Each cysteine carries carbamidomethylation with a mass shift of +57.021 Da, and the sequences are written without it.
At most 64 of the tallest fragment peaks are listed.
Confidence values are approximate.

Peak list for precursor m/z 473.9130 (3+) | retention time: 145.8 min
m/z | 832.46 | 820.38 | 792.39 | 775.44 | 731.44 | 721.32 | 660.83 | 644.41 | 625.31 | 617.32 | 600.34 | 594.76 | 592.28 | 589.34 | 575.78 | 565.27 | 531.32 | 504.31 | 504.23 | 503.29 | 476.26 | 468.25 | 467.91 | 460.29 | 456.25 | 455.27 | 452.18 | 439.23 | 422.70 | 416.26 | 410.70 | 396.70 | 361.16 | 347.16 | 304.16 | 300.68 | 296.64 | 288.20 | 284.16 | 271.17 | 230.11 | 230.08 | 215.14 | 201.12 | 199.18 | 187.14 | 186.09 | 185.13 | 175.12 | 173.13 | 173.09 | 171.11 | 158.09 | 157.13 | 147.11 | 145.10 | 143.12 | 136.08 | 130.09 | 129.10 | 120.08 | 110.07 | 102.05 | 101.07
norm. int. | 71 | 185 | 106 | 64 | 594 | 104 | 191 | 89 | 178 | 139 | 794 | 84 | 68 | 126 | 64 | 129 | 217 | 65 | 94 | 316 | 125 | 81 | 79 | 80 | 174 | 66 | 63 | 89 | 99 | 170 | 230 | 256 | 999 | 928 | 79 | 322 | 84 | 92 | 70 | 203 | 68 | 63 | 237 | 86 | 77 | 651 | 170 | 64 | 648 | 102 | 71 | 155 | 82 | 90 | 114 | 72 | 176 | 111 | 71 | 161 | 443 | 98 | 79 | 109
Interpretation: VAVGINEVPSGLAR with a calcium ion in place of two protons (+37.947 Da); the site is not settled
Match confidence: 90%
Peak identities:
a(2) 143.12
y(1)-NH3 158.09
b(2) 171.11
y(1) 175.12
VPS internal 284.16
y(6)(2+) 300.68
y(4) 416.26
precursor-H2O(3+) 467.91
precursor-H2O(3+) iso1 468.25
y(5) 503.29
y(11)(2+) 575.78
y(6) 600.34
y(12)(2+) 625.31
y(13)(2+) 660.83
b(7) 721.32
a(8) 792.39
b(8) 820.38

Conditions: Recorded for this sample: organism: Synechococcus; treatment: cyanophage infection. Proteolysis: trypsin. Instrument = Q Exactive; fragmentation = HCD.